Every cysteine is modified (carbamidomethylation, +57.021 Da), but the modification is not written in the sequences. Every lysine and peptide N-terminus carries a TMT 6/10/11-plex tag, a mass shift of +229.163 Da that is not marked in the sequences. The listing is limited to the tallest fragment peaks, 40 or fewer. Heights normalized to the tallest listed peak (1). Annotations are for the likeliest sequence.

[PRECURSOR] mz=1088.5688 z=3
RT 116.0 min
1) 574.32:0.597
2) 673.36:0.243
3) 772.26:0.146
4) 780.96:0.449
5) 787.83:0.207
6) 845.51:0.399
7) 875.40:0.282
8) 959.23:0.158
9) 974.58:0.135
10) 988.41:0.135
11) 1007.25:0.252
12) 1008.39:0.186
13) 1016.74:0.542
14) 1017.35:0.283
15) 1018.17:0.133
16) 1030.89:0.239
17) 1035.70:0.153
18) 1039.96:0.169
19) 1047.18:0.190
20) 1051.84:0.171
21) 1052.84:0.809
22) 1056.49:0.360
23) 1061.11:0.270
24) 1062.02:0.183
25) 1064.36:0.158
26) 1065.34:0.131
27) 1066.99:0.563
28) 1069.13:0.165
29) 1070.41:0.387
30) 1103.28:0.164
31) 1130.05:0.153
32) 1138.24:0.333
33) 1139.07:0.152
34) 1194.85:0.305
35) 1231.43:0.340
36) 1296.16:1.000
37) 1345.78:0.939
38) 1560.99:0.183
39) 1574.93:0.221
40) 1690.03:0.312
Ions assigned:
574.32  y3 +PTK
673.36  y4 +V
875.40  y6 +SD
988.41  y7 +L
1231.43  y9 +QD
1574.93  y12 +PMD
1560.99  b11
780.96  b11^2
1690.03  b12 +E
845.51  b12^2
1017.35  b15^2 +PMD
1194.85  b18^2 +QDL
1345.78  b21^2 +SDV
787.83  y12^2 or b3
1130.05  b17-NH3^2 or b17-H2O^2
Match: SKLESGLTNGDEPMDQDLSDVPTK
Reliability: 90%
Alternatives: n/a
Formula: C130[13C]12H234N31[15N]3O50S; Explained intensity: 41%; Backbone bonds with an ion: 7 of 23; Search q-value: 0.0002; From protein: Cleavage and polyadenylation specificity factor subunit 2 (CPSF2, Q9P2I0); Residues: 498-521; Measured neutral mass: 3262.685 Da; Residues the ladder does not order: S1-D11, P13-D15, Q16-D17, S19-D20, P22-K24

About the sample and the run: The sample material stems from Homo sapiens. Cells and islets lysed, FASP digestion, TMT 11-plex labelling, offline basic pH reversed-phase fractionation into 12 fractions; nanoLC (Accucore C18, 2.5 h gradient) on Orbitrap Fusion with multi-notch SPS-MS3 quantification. The peptides come from proteins digested with trypsin. How were the spectra acquired? On Orbitrap Fusion, using CID. Low-resolution MS/MS; allow 0.5 m/z on fragment masses.